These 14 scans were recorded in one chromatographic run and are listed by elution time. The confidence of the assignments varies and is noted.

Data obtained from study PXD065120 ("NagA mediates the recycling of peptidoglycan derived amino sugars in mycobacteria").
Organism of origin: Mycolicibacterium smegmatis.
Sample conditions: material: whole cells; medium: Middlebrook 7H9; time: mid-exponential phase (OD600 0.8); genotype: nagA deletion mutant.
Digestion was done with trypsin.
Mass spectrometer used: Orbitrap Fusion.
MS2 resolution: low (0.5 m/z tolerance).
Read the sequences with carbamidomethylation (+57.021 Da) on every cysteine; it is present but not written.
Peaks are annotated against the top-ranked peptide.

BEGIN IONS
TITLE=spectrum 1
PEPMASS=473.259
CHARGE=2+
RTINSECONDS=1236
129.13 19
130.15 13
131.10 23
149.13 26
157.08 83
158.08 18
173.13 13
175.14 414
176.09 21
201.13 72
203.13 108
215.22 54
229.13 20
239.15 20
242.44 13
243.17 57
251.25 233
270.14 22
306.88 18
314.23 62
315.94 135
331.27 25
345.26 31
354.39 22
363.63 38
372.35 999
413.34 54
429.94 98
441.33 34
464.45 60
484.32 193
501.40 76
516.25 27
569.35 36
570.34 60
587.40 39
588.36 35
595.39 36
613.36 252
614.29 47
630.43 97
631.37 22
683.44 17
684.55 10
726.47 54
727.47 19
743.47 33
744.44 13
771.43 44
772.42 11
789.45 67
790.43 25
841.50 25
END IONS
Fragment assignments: 331.27 is y2 +RR, 501.40 is y4 +AV, 251.25 is y4^2, 630.43 is y5 +E, 315.94 is y5^2, 372.35 is y6^2 +I, 429.94 is y7^2 +D, 203.13 is b2 +SD, 516.25 is b5 +IEA, 771.43 is b7 +VR, 157.08 is y1-H2O, 314.23 is y2-NH3, 413.34 is y3-NH3, 484.32 is y4-NH3, 613.36 is y5-NH3, 726.47 is y6-NH3, 841.50 is y7-NH3, 175.14 is y1 or a2, 464.45 is precursor-H2O^2, 614.29 is y5-NH3+i, 631.37 is y5+i, 727.47 is y6-NH3+i, 772.42 is b7+i
Interpretation: SDIEAVRR
Match confidence: near certain, 99%
Bond coverage: 7 of 7
Measured neutral mass: 944.503 Da
Order taken from the database: none

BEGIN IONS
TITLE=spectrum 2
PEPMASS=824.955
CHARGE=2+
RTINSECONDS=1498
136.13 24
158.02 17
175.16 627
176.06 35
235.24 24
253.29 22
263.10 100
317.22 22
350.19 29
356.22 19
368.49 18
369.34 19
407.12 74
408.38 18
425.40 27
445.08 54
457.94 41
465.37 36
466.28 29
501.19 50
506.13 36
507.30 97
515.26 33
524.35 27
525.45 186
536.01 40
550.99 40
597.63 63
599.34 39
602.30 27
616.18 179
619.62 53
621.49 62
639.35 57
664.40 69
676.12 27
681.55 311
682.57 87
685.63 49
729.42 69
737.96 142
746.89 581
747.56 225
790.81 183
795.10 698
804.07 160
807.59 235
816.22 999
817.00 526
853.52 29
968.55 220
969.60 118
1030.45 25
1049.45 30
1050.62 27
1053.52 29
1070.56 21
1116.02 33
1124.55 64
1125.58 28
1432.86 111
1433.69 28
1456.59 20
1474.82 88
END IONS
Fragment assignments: 175.16 is y1 +R, 525.45 is y4 +PPR, 681.55 is y5 +R, 1030.45 is y8 +PHD, 263.10 is b2 +VY, 619.62 is b6, 853.52 is b8 +PH, 968.55 is b9 +D, 1124.55 is b10 +R, 1474.82 is b13 +PPR, 737.96 is b13^2, 507.30 is y4-H2O, 664.40 is y5-NH3, 1070.56 is y9-NH3, 235.24 is a2, 816.22 is precursor-H2O^2, 136.13 is immonium Y, 682.57 is y5+i, 969.60 is b9+i, 1125.58 is b10+i
Interpretation: VYLSVGPHDRPPRR
Match confidence: very likely, 90%
Bond coverage: 6 of 13
Measured neutral mass: 1647.895 Da
Order taken from the database: V1-Y2, L3-G6, P7-H8, P11-R13

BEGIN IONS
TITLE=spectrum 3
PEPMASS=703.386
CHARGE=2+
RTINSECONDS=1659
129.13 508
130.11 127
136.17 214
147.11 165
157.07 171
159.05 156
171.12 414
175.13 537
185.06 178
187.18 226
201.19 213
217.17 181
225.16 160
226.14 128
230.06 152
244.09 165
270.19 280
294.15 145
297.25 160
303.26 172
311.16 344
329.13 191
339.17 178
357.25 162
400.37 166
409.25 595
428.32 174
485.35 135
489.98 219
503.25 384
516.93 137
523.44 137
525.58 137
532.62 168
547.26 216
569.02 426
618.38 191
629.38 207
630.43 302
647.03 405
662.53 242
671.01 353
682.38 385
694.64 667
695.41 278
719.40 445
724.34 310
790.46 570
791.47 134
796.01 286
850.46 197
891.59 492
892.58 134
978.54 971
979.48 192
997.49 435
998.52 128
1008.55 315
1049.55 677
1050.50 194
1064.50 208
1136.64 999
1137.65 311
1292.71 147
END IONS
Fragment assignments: 147.11 is y1 +K, 303.26 is y2 +R, 503.25 is y4 +SI, 719.40 is y6 +SE, 790.46 is y7 +A, 891.59 is y8 +T, 978.54 is y9 +S, 489.98 is y9^2, 1049.55 is y10 +A, 525.58 is y10^2, 1136.64 is y11 +S, 569.02 is y11^2, 618.38 is y12^2 +V, 1292.71 is y13 +G, 647.03 is y13^2, 171.12 is b2 +IG, 270.19 is b3 +V, 357.25 is b4 +S, 428.32 is b5 +A, 630.43 is b13^2, 129.13 is y1-H2O, 485.35 is y4-H2O, 339.17 is b4-H2O, 329.13 is a4, 694.64 is precursor-H2O^2, 791.47 is y7+i, 892.58 is y8+i, 979.48 is y9+i, 1050.50 is y10+i, 1137.65 is y11+i
Interpretation: IGVSASTASESIRK
Match confidence: near certain, 99%
Bond coverage: 11 of 13
Measured neutral mass: 1404.757 Da
Order taken from the database: S9-E10, S11-I12

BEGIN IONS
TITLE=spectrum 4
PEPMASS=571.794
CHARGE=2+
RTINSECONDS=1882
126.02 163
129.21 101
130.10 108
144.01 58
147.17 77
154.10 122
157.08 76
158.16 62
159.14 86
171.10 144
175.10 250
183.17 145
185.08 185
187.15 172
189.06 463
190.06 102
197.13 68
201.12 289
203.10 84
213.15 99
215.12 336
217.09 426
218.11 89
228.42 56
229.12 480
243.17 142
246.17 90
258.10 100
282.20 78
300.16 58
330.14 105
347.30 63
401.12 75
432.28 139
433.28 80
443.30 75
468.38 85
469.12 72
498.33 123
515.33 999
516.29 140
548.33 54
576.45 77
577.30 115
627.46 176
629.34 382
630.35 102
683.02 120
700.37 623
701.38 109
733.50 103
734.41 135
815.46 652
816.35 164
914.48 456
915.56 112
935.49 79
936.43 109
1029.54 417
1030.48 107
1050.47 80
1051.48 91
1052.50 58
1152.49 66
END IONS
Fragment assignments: 175.10 is y1 +R, 246.17 is y2 +A, 347.30 is y3 +T, 515.33 is y5 +PA, 258.10 is y5^2, 629.34 is y6 +N, 700.37 is y7 +A, 815.46 is y8 +D, 914.48 is y9 +V, 1029.54 is y10 +D, 229.12 is b2 +ID, 443.30 is b4 +VD, 157.08 is y1-H2O, 330.14 is y3-NH3, 201.12 is a2, 300.16 is a3, 516.29 is y5+i, 630.35 is y6+i, 701.38 is y7+i, 816.35 is y8+i, 915.56 is y9+i, 1030.48 is y10+i
Interpretation: IDVDANPATAR
Match confidence: near certain, 99%
Bond coverage: 9 of 10
Measured neutral mass: 1141.573 Da
Order taken from the database: P7-A8

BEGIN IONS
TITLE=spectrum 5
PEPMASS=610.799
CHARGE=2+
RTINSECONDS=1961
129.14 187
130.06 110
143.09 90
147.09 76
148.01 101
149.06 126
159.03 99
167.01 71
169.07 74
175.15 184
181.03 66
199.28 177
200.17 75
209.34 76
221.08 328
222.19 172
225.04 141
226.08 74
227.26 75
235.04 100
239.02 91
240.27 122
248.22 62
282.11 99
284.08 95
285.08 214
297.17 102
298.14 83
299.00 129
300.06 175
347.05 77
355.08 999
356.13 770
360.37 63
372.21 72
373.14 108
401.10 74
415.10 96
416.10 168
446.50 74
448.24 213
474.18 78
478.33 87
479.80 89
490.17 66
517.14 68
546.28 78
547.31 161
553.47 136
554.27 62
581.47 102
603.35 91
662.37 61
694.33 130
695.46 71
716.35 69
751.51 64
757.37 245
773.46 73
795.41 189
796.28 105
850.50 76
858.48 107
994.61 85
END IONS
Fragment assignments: 175.15 is y1 +R, 347.05 is y3 +GD, 448.24 is y4 +T, 547.31 is y5 +V, 694.33 is y6 +F, 795.41 is y7 +T, 994.61 is y9 +AQ, 546.28 is y10^2 +P, 227.26 is b2 +EP, 298.14 is b3 +A, 773.46 is b7, 199.28 is a2, 695.46 is y6+i, 796.28 is y7+i
Interpretation: EPAQTFVTGDR
Match confidence: very likely, 90%
Bond coverage: 9 of 10
Measured neutral mass: 1219.583 Da
Order taken from the database: G9-D10

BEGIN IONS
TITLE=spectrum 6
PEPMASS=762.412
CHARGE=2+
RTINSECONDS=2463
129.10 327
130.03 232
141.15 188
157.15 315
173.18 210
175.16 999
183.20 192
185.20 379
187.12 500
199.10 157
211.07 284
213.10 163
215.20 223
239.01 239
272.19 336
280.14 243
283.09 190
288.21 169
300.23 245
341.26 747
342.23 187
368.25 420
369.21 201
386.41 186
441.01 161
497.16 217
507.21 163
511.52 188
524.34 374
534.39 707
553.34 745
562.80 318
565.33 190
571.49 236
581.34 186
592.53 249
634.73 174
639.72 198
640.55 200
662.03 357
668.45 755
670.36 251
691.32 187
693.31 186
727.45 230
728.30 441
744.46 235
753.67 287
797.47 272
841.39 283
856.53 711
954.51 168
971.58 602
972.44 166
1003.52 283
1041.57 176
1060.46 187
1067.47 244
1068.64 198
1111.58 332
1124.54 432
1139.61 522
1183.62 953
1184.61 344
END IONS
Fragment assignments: 175.16 is y1 +R, 288.21 is y2 +L, 727.45 is y7, 856.53 is y8 +E, 971.58 is y9 +D, 1183.62 is y11 +PD, 592.53 is y11^2, 670.36 is y12^2 +R, 185.20 is b2 +LA, 341.26 is b3 +R, 553.34 is b5 +PD, 668.45 is b6 +D, 797.47 is b7 +E, 1139.61 is b11, 368.25 is y3-NH3, 954.51 is y9-NH3, 157.15 is a2 or y1-H2O, 753.67 is precursor-H2O^2, 972.44 is y9+i, 1184.61 is y11+i
Interpretation: LARPDDETLGAPLR
Match confidence: near certain, 99%
Bond coverage: 8 of 13
Measured neutral mass: 1522.809 Da
Order taken from the database: L1-A2, P4-D5, T8-A11

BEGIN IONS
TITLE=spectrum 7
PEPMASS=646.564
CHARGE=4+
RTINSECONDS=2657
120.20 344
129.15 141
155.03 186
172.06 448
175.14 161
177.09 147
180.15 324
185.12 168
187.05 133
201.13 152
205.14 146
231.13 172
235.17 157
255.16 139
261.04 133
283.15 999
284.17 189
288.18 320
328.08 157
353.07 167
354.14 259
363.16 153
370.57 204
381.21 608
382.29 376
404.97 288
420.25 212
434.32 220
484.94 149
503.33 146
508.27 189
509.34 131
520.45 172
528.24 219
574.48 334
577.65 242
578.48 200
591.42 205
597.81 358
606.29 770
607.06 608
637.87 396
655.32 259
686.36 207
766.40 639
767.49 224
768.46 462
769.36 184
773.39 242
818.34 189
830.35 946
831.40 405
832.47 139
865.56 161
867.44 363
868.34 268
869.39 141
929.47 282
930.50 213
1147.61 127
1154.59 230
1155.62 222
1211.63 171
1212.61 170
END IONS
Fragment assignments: 284.17 is y2 +HK, 381.21 is y3 +P, 528.24 is y4 +M(ox), 686.36 is y6 +SA, 773.39 is y7 +S, 830.35 is y8 +G, 929.47 is y9 +V, 1211.63 is y12 +PGQ, 261.04 is b2 +LM(ox), 655.32 is b6, 328.08 is b6^2, 768.46 is b7 +L, 867.44 is b8 +V, 434.32 is b8^2, 484.94 is b9^2 +T, 1154.59 is b11 +EG, 129.15 is y1-H2O, 508.27 is b5-H2O, 606.29 is y12^2 or y18^3, 120.20 is immonium F, 769.36 is b7+i, 831.40 is y8+i, 930.50 is y9+i
Interpretation: LM(ox)AGHELVTEGFAPGQVGSSAM(ox)PHK
Match confidence: near certain, 99%
Bond coverage: 14 of 24
Measured neutral mass: 2582.227 Da
Order taken from the database: L1-M2, A3-E6, E10-G11, F12-A13, P14-Q16, S20-A21, H24-K25

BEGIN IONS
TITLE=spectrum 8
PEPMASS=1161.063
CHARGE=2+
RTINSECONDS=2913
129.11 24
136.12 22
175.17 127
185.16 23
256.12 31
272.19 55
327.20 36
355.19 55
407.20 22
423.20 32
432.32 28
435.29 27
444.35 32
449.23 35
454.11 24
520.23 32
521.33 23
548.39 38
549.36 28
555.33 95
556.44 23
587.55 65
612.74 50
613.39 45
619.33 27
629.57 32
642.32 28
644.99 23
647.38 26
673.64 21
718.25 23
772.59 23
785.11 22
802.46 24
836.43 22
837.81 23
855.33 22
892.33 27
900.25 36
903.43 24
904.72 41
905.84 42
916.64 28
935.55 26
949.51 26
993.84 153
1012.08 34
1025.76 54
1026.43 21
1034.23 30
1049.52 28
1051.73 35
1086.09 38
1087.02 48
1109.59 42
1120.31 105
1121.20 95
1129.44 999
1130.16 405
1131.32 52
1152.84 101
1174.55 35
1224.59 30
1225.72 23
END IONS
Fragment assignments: 175.17 is y1 +R, 444.35 is y3 +IR, 272.19 is b3 +VGD, 435.29 is b4 +Y, 548.39 is b5 +L, 647.38 is b6 +V, 555.33 is y4-H2O, 129.11 is a2, 407.20 is a4, 619.33 is a6, 136.12 is immonium Y
Interpretation: VGDYLVATVDDSTHQM(ox)EIRR
Match confidence: very likely, 90%
Bond coverage: 6 of 19
Measured neutral mass: 2320.111 Da
Order taken from the database: V1-D3, A7-E17, I18-R19

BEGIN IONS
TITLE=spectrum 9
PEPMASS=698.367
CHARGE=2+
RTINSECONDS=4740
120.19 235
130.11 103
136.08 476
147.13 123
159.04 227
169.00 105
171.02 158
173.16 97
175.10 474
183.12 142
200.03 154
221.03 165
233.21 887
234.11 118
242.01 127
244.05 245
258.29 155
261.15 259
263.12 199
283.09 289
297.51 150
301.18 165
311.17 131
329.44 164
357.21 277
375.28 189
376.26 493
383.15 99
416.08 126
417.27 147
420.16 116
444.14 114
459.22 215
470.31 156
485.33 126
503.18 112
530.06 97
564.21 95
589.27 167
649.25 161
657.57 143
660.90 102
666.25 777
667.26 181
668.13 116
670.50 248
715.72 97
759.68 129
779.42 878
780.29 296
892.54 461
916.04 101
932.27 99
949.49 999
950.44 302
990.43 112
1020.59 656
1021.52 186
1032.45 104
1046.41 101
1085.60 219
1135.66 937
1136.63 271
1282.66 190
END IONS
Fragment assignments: 175.10 is y1 +R, 375.28 is y3 +AE, 503.18 is y4 +Q, 666.25 is y5 +Y, 779.42 is y6 +I, 892.54 is y7 +L, 949.49 is y8 +G, 1020.59 is y9 +A, 1135.66 is y10 +D, 1282.66 is y11 +F, 261.15 is b2 +LF, 376.26 is b3 +D, 357.21 is y3-H2O, 233.21 is a2, 120.19 is immonium F, 136.08 is immonium Y, 667.26 is y5+i, 780.29 is y6+i, 950.44 is y8+i, 1136.63 is y10+i
Interpretation: LFDAGLIYQAER
Match confidence: near certain, 99%
Bond coverage: 10 of 11
Measured neutral mass: 1394.719 Da
Order taken from the database: A10-E11

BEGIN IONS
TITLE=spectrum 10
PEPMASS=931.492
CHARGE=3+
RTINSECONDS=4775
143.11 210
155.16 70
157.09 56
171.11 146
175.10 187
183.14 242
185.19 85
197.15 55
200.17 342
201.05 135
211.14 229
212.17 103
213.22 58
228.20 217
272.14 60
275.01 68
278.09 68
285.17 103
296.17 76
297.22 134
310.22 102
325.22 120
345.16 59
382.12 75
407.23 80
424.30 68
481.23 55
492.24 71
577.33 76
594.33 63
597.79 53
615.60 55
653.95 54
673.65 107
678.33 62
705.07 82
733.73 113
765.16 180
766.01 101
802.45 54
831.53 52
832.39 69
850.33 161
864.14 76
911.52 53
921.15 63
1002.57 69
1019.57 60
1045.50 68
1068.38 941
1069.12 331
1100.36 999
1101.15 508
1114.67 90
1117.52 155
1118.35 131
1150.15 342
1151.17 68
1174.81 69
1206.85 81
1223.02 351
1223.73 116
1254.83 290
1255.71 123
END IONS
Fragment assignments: 175.10 is y1 +R, 733.73 is y7, 1114.67 is y11, 765.16 is y14^2 +ERE, 1100.36 is y20^2, 1254.83 is y23^2 +PIV, 171.11 is b2 +GL, 285.17 is b3 +N, 594.33 is b6 +PIV, 673.65 is b7-H2O, 143.11 is a2 or b3^2
Interpretation: GLNPIVPVVIM(ox)DEREPGNITASEAVR
Match confidence: very likely, 90%
Bond coverage: 7 of 25
Measured neutral mass: 2791.454 Da
Order taken from the database: G1-L2, P4-V6, P7-D12, E13-E15, P16-I19, T20-V25

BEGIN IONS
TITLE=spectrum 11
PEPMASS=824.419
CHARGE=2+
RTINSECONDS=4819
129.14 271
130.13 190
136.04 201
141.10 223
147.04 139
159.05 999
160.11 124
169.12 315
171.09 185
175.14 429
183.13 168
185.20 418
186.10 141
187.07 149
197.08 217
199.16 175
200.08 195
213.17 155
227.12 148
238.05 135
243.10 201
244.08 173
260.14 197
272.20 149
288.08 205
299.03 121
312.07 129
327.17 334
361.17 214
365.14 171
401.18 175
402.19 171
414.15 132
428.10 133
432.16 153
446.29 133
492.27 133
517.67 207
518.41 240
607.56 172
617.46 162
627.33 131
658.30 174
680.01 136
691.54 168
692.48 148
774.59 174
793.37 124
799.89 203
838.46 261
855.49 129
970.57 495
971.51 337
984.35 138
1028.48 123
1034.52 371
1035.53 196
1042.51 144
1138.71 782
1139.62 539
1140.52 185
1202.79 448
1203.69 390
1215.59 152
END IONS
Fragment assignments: 175.14 is y1 +R, 838.46 is y7, 1034.52 is y9 +PV, 1202.79 is y11 +PA, 446.29 is b4, 141.10 is b2-H2O, 327.17 is b3-H2O, 1035.53 is y9+i, 1203.69 is y11+i
Interpretation: GTWTPAPVFGM(ox)IAQR
Match confidence: very likely, 90%
Bond coverage: 4 of 14
Measured neutral mass: 1646.823 Da
Order taken from the database: G1-T4, P5-A6, P7-V8, F9-Q14

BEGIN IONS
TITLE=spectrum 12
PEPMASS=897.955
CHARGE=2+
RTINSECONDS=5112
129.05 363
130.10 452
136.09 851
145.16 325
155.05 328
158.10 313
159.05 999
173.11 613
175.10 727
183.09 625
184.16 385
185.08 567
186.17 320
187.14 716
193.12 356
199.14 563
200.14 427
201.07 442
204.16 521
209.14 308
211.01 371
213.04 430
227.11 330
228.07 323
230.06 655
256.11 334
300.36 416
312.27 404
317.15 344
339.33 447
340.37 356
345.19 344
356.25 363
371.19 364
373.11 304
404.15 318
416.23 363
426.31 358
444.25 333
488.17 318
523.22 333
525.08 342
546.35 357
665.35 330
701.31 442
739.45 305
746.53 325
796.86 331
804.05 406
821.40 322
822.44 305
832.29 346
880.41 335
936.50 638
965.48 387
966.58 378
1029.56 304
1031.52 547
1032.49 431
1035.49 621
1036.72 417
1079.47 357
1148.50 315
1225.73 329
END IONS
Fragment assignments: 204.16 is y2 +GK, 317.15 is y3 +I, 1225.73 is y12, 159.05 is b2 +SA, 230.06 is b3 +A, 129.05 is y1-H2O, 136.09 is immonium Y
Interpretation: SAANPEGAQAFASYLIGK
Match confidence: likely, 80%
Not ruled out: TAATTAELVDFDDVVAR as its M+1 isotope (long shot, 10%)
Measured neutral mass: 1793.895 Da

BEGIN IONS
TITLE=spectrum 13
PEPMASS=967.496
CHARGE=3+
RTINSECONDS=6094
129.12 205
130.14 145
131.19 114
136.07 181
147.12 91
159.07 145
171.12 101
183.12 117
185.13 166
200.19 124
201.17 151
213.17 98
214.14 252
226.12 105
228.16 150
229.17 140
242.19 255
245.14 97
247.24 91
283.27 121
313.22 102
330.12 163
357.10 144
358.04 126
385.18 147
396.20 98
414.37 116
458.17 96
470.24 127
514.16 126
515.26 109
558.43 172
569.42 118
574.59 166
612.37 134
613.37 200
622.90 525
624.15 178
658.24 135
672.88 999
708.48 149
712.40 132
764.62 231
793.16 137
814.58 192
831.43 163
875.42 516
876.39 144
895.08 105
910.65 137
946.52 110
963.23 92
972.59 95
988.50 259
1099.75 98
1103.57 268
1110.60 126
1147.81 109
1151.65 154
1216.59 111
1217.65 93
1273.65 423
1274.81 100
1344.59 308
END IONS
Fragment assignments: 458.17 is y3 +WPR, 910.65 is y7, 1110.60 is y9 +TV, 1151.65 is y19^2, 1216.59 is y20^2 +E, 1273.65 is y21^2 +D, 242.19 is b2 +LQ, 470.24 is b4 +LD, 946.52 is b16^2, 214.14 is a2, 136.07 is immonium Y, 159.07 is immonium W
Interpretation: LQLDEPLFYHSGQYVTVQVPQWPR
Match confidence: very likely, 90%
Bond coverage: 8 of 23
Measured neutral mass: 2899.466 Da
Order taken from the database: L1-Q2, P6-V15, Q18-Q21, W22-R24

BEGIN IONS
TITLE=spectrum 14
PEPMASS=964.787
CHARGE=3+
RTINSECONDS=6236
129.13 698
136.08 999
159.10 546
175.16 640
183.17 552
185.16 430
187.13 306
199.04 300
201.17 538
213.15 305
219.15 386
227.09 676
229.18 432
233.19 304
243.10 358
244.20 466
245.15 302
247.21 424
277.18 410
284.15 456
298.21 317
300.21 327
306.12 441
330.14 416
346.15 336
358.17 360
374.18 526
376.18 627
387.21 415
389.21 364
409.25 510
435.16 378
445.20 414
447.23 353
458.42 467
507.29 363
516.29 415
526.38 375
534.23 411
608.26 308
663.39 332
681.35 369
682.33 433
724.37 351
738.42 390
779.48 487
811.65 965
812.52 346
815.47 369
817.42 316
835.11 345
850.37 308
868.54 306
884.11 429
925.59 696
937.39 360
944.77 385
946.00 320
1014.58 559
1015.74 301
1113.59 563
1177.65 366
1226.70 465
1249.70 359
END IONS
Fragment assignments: 389.21 is y3 +ELK, 526.38 is y4 +H, 738.42 is y6 +VL, 1014.58 is y8 +FE, 1177.65 is y9 +Y, 811.65 is y13^2, 159.10 is b2 +TG, 306.12 is b3 +F, 435.16 is b4 +E, 534.23 is b5 +V, 681.35 is b6 +M(ox), 129.13 is y1-H2O, 136.08 is immonium Y, 1015.74 is y8+i
Interpretation: TGFEVM(ox)VEAGYAPEM(ox)AYFEVLHELK
Match confidence: very likely, 90%
Bond coverage: 11 of 24
Measured neutral mass: 2891.339 Da
Order taken from the database: T1-G2, V7-A12, P13-A16, F18-E19, V20-L21, E23-K25